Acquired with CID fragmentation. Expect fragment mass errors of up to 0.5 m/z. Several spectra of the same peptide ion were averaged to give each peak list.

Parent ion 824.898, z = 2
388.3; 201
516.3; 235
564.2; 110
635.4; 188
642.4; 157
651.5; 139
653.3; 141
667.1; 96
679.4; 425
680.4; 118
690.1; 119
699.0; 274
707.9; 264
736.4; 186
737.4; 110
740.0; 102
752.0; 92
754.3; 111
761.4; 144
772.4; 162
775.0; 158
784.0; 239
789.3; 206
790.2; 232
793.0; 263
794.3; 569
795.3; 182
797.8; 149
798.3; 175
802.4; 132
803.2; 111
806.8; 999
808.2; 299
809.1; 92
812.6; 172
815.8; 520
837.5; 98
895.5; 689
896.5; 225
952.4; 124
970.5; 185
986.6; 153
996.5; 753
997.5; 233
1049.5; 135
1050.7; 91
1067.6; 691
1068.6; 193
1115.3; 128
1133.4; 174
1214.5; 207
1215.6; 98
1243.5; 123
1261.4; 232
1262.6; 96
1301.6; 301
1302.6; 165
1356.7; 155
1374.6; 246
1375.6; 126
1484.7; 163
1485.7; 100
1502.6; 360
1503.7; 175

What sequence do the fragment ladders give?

The precursor has m/z 824.898 and charge 2+, which gives a neutral mass of 1647.781 Da.

y ladder, read from the C-terminal end, beginning with water plus a proton (19.018):
y ion 388.3: +369.3 = unidentified residues
y ion 516.3: +128.0 = K/Q
y ion 679.4: +163.1 = Y
y ion 794.3: +114.9 = D
y ion 895.5: +101.2 = T
y ion 996.5: +101.0 = T
y ion 1067.6: +71.1 = A
y ion 1214.5: +146.9 = a mass that would fit F, or M(+15.99)
y ion 1301.6: +87.1 = S
Step from the last y ion to MH+: 347.2 = unidentified residues

Reading the b ions from the N-terminus, with a proton (1.007) as the start:
b ion 653.3: +652.3 = unidentified residues
b ion 754.3: +101.0 = T
b ion 970.5: +216.2 = a mass that would fit C + L/I, or D + T, or E + S
b ion 1133.4: +162.9 = Y
b ion 1261.4: +128.0 = K/Q
b ion 1374.6: +113.2 = L/I
b ion 1502.6: +128.0 = K/Q
What is left from the last b ion to MH+ less water: 128.2 = K/Q

Partial sequence: (347.2 Da)S(146.9 Da)ATTDY(K/Q)L(K/Q)(K/Q). Each L may be isoleucine.

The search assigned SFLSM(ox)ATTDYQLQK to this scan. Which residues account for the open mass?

347.2: SFL, 347.185 by calculation
146.9: M(ox), 147.035 by calculation
Peptide mass: 1647.781 Da (calculated).

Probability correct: 0.99
Annotation:
| m/z | ion |
|---|---|
| 996.5 | y8 |
| 1067.6 | y9 |
| 895.5 | y7 |
| 794.3 | y6 |
| 815.8 | prec-18^2 |
| 679.4 | y5 |
| 1502.6 | b13 |
| 1301.6 | y11 |
| 707.9 | y12^2 |
| 1374.6 | b12 |
| 516.3 | y4 |
| 997.5 | y8+i |
| 1261.4 | b11 |
| 896.5 | y7+i |
| 1214.5 | y10 |
| 388.3 | y3 |
| 1068.6 | y9+i |
| 635.4 | b6-18 |
| 736.4 | b7-18 |
| 970.5 | b9 |
| 795.3 | y6+i |
| 1503.7 | b13+i |
| 1133.4 | b10 |
| 1302.6 | y11+i |
| 1484.7 | b13-18 |
| 1356.7 | b12-18 |
| 653.3 | b6 |
| 651.5 | y11^2 |
| 1049.5 | y9-18 |
| 1375.6 | b12+i |
| 952.4 | b9-18 |
| 1243.5 | b11-18 |
| 680.4 | y5+i |
| 754.3 | b7 |
| 564.2 | b5-18 |
| 737.4 | b7-18+i |
| 1485.7 | b13-18+i |
| 1215.6 | y10+i |
| 837.5 | b8-18 |
| 1262.6 | b11+i |
| 1050.7 | y9-18+i |